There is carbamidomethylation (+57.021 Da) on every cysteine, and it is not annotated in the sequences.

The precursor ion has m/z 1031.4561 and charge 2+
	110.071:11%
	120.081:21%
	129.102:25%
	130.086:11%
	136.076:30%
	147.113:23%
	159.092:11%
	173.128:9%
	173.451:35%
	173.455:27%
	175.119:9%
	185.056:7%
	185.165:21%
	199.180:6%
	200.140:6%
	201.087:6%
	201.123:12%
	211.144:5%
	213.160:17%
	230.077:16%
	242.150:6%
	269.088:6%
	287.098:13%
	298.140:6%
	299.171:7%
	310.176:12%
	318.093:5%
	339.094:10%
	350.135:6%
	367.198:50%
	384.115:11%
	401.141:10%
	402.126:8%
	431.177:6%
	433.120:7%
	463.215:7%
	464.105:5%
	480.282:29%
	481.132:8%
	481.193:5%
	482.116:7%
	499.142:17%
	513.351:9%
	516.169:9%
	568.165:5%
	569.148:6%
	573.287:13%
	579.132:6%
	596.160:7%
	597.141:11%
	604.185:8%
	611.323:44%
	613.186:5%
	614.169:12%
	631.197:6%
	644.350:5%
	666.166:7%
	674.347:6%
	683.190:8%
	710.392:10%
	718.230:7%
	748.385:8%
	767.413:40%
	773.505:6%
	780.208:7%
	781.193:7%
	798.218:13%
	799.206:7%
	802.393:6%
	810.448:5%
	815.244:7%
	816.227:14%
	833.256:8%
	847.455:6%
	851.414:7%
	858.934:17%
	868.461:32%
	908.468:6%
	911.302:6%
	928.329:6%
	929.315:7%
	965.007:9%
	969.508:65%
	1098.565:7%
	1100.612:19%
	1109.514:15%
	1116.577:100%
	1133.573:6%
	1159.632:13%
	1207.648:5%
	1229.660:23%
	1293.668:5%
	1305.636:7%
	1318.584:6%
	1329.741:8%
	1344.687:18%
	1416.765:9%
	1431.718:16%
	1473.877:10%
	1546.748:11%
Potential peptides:
- DNGNDDSDIFTTGVMLGYK | 99%
Modified residues: none
Theoretical neutral mass: 2060.8997 Da
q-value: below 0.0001
Protein match: Outer membrane porin (SMUL_0636, A0AA86AJX8)
Order not shown by the fragments: D1-N2
What each peak is: 120.081: imm. F; 129.102: y1-H2O; 130.086: y1-NH3; 136.076: imm. Y; 147.113: y1; 230.077: b2; 269.088: b3-H2O; 287.098: b3; 310.176: y2; 318.093: internal DDS; 367.198: y3; 384.115: b4-NH3; 401.141: b4; 402.126: internal GNDD; 431.177: internal DSDI; 433.120: internal DDSD; 463.215: internal SDIF; 480.282: y4; 499.142: b5-NH3; 516.169: b5; 611.323: y5; 613.186: b6-H2O; 614.169: b6-NH3; 631.197: b6; 710.392: y6; 718.230: b7; 767.413: y7; 815.244: b8-H2O; 816.227: b8-NH3; 833.256: b8; 868.461: y8; 928.329: b9-H2O; 929.315: b9-NH3; 969.508: y9; 1098.565: y10-H2O; 1116.577: y10; 1229.660: y11; 1344.687: y12; 1431.718: y13; 1546.748: y14

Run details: Species in the dataset: Sulfurospirillum multivorans and Sulfurospirillum cavolei NBRC 109482. Recorded for this sample: material: cells; extract: crude extract, short SDS gel cleanup. Enzymatic digestion was performed using trypsin. The peptide ions were fragmented by HCD; the mass spectrometer was Orbitrap Fusion.